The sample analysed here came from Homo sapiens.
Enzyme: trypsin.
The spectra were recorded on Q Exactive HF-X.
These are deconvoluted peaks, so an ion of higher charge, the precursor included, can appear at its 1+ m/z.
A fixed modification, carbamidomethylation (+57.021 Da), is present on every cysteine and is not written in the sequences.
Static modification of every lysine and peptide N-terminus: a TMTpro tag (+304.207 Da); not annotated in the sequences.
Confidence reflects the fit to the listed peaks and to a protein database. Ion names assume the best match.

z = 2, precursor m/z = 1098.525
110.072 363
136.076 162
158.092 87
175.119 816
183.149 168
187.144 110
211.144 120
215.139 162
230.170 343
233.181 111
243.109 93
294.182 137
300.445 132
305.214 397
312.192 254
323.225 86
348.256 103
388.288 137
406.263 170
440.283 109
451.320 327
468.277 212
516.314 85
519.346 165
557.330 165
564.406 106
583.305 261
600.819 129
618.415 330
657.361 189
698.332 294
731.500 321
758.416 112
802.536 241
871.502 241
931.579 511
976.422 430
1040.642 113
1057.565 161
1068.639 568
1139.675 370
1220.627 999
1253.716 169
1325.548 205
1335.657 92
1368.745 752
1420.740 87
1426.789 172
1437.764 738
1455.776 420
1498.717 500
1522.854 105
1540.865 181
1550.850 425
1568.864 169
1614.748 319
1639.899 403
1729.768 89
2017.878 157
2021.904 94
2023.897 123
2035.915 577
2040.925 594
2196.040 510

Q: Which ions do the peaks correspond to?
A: 175.12 = y(1); 516.31 = y(4); 758.42 = y(6); 871.50 = y(7); 1057.57 = y(9); 1220.63 = y(10); 1335.66 = y(11); 1498.72 = y(12); 468.28 = b(1); 583.31 = b(2); 698.33 = b(3); 976.42 = b(5); 1325.55 = b(8); 158.09 = y(1)-NH3; 440.28 = a(1); 2196.04 = prec; 136.08 = imm. Y; 305.21 = cleaved tag

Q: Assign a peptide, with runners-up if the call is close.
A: YDDYDYGEINQLLDR
How sure: almost certain

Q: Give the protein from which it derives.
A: Sestrin-1 (SESN1, Q9Y6P5), residues 417 to 431.

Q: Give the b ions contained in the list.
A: b1, b2, b3, b5 and b8.

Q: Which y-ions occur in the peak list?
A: y1, y4, y6, y7, y9, y10, y11 and y12.

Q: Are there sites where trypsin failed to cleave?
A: None.